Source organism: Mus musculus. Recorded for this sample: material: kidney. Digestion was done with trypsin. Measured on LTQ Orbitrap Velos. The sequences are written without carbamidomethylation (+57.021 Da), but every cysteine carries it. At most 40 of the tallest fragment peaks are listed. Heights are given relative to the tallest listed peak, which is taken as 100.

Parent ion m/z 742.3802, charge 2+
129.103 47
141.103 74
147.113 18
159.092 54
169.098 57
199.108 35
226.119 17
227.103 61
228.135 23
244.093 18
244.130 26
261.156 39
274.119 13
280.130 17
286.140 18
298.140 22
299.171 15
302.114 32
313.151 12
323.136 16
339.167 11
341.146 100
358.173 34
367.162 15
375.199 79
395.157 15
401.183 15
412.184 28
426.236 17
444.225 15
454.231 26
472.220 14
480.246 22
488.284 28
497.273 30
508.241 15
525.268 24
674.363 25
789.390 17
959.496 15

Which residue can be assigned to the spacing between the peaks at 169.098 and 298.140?
The residue matching the gap of 129.042 is glutamate (E), residue mass 129.043.

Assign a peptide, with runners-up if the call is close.
APENLAVDWINNK, probability 0.99

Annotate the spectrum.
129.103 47 y1-H2O
141.103 74 a2
147.113 18 y1
159.092 54 W immonium
169.098 57 b2
199.108 35 internal PE-CO
226.119 17 n/a
227.103 61 internal PE
228.135 23 internal NL
244.093 18 internal EN
244.130 26 y2-NH3
261.156 39 y2
274.119 13 internal DW-CO
280.130 17 b3-H2O
286.140 18 internal AVD
298.140 22 b3
299.171 15 internal NLA
302.114 32 internal DW
313.151 12 n/a
323.136 16 internal PEN-H2O
339.167 11 n/a
341.146 100 internal PEN
358.173 34 y3-NH3
367.162 15 n/a
375.199 79 y3
395.157 15 b4-NH3
401.183 15 internal VDW
412.184 28 b4
426.236 17 n/a
444.225 15 n/a
454.231 26 internal PENL
472.220 14 internal AVDW
480.246 22 n/a
488.284 28 y4
497.273 30 a5
508.241 15 b5-NH3
525.268 24 b5
674.363 25 y5
789.390 17 y6
959.496 15 y8

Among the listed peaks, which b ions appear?
b2, b3, b4 and b5.

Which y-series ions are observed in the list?
y1, y2, y3, y4, y5, y6 and y8.

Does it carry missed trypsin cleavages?
It has none.